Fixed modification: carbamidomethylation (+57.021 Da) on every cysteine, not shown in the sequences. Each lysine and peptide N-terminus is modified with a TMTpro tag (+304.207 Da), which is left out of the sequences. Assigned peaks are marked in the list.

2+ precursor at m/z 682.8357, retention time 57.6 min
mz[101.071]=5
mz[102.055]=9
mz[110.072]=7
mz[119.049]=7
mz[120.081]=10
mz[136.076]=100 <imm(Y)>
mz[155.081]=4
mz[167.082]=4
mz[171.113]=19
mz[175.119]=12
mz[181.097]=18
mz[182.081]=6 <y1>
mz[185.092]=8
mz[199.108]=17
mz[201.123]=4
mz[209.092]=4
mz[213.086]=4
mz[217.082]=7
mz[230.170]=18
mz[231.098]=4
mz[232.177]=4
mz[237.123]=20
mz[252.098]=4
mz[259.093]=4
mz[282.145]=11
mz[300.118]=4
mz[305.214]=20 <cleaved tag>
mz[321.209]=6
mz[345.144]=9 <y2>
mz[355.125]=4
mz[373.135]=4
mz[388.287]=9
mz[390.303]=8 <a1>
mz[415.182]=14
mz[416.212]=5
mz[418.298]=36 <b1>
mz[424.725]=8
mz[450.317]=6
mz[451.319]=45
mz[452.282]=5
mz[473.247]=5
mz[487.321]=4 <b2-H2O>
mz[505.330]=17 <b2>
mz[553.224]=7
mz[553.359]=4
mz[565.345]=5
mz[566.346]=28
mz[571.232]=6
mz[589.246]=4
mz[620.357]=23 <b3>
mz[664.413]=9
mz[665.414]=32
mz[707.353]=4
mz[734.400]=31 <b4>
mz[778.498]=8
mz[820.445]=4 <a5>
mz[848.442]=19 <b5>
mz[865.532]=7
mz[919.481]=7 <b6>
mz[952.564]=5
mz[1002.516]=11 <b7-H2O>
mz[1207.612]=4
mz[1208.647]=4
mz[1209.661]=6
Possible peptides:
- LSDNNATYY (prob. 99%)
Elemental formula: C54[13C]7H90N12[15N]2O21; Calculated monoisotopic mass: 1363.6581 Da; Precursor error: -0.9 ppm; Intensity explained: 40%; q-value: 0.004

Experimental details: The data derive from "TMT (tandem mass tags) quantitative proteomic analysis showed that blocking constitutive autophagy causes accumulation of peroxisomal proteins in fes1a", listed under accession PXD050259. This one is from Arabidopsis thaliana. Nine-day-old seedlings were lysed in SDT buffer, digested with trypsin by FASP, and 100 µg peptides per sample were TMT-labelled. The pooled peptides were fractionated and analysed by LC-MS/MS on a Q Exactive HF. Recorded for this sample: material: seedlings; medium: MS solid medium. The proteins underwent trypsin digestion. Peptides were fragmented with HCD and the spectra were recorded on Q Exactive HF.